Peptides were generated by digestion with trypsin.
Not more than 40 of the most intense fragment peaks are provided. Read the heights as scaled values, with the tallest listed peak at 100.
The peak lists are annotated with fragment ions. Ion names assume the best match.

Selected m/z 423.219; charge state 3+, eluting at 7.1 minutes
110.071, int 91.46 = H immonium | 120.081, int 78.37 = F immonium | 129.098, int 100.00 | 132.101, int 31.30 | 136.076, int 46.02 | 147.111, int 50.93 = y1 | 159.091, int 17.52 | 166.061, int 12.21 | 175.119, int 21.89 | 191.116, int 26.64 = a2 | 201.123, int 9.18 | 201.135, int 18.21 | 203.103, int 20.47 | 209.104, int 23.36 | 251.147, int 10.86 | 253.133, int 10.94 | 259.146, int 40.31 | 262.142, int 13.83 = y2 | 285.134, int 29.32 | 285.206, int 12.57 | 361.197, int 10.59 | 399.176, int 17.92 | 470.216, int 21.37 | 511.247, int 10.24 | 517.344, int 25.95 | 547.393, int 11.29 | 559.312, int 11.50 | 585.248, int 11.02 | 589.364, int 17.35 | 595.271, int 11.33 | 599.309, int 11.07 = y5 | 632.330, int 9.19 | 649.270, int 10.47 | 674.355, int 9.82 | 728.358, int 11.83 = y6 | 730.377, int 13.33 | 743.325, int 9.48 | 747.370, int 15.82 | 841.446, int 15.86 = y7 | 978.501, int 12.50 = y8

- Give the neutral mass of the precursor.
  (m/z − 1.00728) × 3 = 1266.635 Da.

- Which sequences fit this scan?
  AFAHIESHLDK
P(correct): 0.99
Alternatives: -